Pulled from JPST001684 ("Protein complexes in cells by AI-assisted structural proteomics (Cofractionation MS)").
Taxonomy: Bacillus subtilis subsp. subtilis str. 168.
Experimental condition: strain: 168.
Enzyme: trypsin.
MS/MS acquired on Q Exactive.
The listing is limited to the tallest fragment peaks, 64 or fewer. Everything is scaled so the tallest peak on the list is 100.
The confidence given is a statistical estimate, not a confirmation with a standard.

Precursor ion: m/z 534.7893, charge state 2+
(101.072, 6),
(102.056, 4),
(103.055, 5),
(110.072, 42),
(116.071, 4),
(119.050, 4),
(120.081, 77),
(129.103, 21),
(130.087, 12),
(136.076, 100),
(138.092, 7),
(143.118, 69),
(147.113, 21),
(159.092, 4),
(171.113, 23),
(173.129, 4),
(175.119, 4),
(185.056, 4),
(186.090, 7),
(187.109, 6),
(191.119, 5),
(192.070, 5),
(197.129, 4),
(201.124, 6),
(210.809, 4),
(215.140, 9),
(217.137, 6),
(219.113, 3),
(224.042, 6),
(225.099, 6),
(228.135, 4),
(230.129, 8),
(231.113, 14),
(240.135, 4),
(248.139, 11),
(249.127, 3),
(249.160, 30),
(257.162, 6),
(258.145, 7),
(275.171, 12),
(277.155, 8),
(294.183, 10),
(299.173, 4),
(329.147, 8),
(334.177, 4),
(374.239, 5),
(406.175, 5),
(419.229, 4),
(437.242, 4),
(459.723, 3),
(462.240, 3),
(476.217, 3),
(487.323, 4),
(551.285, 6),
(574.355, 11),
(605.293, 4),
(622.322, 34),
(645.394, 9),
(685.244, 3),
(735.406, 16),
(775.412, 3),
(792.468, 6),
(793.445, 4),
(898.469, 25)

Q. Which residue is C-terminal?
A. Lysine [K].

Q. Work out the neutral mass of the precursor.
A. Take the m/z, subtract 1.00728, multiply what remains by 2, and you get 1067.564 Da.

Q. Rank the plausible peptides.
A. AVYLANE[+14.0157]FK [90%]

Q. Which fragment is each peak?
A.
120.08: immonium F
129.10: y1-18
130.09: y1-17
136.08: immonium Y
143.12: a2
147.11: y1
171.11: b2
186.09: AN internal
277.16: y2-17
294.18: y2
299.17: LAN internal
329.15: ANE[+14.0157] internal
334.18: b3
419.23: y3-18
437.24: y3
476.22: ANE[+14.0157]F internal
551.29: y4
605.29: y5-17
622.32: y5
735.41: y6
898.47: y7

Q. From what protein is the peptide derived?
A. Phosphoenolpyruvate carboxykinase (ATP) (pckA, P54418), residues 499 to 507.